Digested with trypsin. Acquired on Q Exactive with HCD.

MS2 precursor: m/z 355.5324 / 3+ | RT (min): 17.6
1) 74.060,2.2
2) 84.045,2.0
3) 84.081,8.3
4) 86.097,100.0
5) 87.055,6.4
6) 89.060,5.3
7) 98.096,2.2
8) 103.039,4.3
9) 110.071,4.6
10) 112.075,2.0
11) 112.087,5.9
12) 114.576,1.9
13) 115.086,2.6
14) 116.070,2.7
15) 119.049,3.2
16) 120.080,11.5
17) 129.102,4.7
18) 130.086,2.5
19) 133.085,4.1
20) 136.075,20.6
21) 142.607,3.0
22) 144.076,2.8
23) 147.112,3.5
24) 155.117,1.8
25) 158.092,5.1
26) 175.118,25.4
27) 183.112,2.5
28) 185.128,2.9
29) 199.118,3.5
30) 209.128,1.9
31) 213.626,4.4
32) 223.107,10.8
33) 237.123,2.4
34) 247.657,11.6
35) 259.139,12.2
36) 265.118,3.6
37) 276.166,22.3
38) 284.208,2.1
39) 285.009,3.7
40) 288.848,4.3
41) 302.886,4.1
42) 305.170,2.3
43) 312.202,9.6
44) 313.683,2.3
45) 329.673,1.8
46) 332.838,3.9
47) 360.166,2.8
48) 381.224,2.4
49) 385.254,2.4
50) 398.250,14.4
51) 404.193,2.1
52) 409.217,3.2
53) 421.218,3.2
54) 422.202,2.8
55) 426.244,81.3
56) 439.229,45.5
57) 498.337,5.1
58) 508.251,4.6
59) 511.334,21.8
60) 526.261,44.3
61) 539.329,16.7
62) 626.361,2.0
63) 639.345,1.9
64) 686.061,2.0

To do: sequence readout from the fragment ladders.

Precursor m/z 355.5324, charge 3+, neutral mass 1063.575 Da.

y series read C-terminus first; origin at water plus a proton (19.018):
y1 175.118: +156.100 = R
y2 276.166: +101.048 = T
y3 439.229: +163.063 = Y
y4 526.261: +87.032 = S
y5 639.345: +113.084 = L/I
Final y -> MH+: 425.24 = an unread stretch

b ladder from the N-terminus, baseline proton = 1.007:
b? 199.118: +198.111 = a gap (could be P + T, in either order)
b? 312.202: +113.084 = L/I
b? 426.244: +114.042 = N
b? 539.329: +113.085 = L/I
b? 626.361: +87.032 = S
Gap between the last b ion and the whole peptide (MH+, less water): 420.21 = an unread stretch

Reading, N- to C-terminus: (198.111 Da)LNLSYTR (unresolved stretches are given as masses). Mass does not tell L from I, so L stands for either.

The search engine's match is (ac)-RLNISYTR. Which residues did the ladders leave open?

(ac)-R accounts for the 198.111 gap (calc. 198.112).
Its calculated mass is 1063.577 Da, and the precursor gives 1063.575.

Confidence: 90%
Assignments:
imm. L/I: 86.097
b(3)+: 426.244
y(3)+: 439.229
y(4)+: 526.261
y(1)+: 175.118
y(2)+: 276.166
a(4)+: 511.334
imm. Y: 136.075
b(4)+: 539.329
a(3)+: 398.250
y(2)-NH3+: 259.139
b(2)+: 312.202
imm. N: 87.055
imm. R-NH3: 112.087
y(1)-NH3+: 158.092
y(4)-H2O+: 508.251
b(3)++: 213.626
int. YT: 265.118
b(1)+: 199.118
y(3)-H2O+: 421.218
b(3)-NH3+: 409.217
y(3)-NH3+: 422.202
int. YT-CO: 237.123
b(5)++: 313.683
b(5)-NH3++: 305.170
imm. T: 74.060
a(2)+: 284.208
b(5)+: 626.361
y(5)+: 639.345